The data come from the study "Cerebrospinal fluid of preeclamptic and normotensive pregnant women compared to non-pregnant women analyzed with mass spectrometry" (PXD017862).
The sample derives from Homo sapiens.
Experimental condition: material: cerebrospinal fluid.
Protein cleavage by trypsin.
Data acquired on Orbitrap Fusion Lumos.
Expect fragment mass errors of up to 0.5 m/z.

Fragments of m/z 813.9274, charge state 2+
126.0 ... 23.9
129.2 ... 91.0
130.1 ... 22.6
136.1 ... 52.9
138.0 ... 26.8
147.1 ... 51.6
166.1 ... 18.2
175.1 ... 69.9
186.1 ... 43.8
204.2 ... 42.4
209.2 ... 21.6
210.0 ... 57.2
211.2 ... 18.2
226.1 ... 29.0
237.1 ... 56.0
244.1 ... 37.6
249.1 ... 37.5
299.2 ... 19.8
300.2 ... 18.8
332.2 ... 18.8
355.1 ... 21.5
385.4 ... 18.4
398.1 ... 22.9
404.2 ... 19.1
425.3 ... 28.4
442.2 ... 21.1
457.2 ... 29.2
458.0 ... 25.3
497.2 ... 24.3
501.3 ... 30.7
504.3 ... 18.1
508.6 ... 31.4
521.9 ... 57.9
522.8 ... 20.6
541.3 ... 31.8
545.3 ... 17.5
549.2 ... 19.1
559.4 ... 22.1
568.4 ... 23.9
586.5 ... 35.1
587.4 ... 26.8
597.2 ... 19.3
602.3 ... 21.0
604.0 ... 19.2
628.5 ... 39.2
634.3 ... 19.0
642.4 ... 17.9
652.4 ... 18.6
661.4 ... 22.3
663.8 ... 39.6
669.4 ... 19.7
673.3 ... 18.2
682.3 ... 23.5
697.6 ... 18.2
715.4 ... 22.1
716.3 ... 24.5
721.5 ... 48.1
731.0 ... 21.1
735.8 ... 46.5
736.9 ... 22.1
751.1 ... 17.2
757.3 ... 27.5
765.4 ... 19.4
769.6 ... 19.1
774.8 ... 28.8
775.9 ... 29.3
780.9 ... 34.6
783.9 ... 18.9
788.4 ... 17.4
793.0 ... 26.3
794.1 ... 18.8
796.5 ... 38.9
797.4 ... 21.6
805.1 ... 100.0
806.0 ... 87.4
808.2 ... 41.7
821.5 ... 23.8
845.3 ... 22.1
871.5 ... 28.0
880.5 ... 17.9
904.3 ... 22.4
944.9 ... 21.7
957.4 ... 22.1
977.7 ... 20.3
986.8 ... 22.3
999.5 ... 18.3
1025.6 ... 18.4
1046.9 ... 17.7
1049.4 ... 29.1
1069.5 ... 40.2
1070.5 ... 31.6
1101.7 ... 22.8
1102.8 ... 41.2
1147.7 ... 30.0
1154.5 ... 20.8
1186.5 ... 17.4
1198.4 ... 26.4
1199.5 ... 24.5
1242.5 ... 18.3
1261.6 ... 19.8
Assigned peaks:
| m/z | ion |
|---|---|
| 175.1 | y1 +R |
| 385.4 | y3 +PL |
| 442.2 | y4 +G |
| 541.3 | y5 +V |
| 628.5 | y6 +S |
| 757.3 | y7 +E |
| 521.9 | y9++ +ER |
| 586.5 | y10++ +E |
| 735.8 | y13++ +GLE |
| 999.5 | b9 |
| 1242.5 | b12 +SVG |
| 425.3 | y4-NH3 |
| 1154.5 | y10-NH3 |
| 129.2 | a2 |
| 186.1 | a3 |
| 299.2 | a4 |
| 805.1 | p-H2O++ |
Top candidate: VGGLEEERESVGPLR, 99%
PTMs: none; Stretches of unproven order: V1-G2, G3-E5, E7-R8, P13-L14